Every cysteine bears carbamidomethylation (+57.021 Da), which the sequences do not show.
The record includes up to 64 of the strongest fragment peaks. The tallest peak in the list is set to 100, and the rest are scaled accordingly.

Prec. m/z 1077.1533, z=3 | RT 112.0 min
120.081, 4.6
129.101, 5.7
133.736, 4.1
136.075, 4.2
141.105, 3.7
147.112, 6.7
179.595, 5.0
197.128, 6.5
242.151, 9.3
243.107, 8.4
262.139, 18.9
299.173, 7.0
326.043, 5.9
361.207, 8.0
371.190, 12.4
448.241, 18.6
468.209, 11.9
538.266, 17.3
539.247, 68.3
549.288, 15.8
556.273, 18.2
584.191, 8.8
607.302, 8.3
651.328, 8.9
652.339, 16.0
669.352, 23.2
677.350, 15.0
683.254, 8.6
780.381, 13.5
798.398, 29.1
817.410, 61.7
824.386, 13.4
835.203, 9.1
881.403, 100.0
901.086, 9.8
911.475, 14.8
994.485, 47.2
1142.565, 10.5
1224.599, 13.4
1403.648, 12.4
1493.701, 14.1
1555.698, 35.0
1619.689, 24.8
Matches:
1. QLENAIEIAGNAGDDVSEDM(+15.99)FIGM(+15.99)QTSVDK	0.99
Theoretical neutral mass: 3228.4439 Da
Precursor mass error: -1.8 ppm
Cleavages seen: 16 of 29
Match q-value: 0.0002
Protein match: DNA starvation/stationary phase protection protein (dps, W8TUK8)
Protein positions: 108-137
Protein's organism: Staphylococcus aureus
Peaks accounted for:
120.081 → immonium F
129.101 → y1-H2O
147.112 → y1
242.151 → b2
243.107 → AGN internal
262.139 → y2
299.173 → NAI internal
361.207 → y3
371.190 → b3
448.241 → y4
468.209 → b4-NH3
538.266 → b5-H2O
539.247 → b5-NH3
549.288 → y5
556.273 → b5
652.339 → b6-NH3
669.352 → b6
677.350 → y6
780.381 → b7-H2O
798.398 → b7
817.410 → y8-CH4SO
824.386 → y7
881.403 → y8
911.475 → b8
994.485 → y9
1224.599 → y11-CH4SO
1493.701 → b15-H2O
1555.698 → y14-CH4SO
1619.689 → y14

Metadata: Organism: Staphylococcus aureus. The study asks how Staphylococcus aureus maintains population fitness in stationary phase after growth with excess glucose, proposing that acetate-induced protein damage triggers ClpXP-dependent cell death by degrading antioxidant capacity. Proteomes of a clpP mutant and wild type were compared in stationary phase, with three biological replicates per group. Proteins were proteolysed with trypsin. These spectra were measured on Orbitrap Fusion Lumos.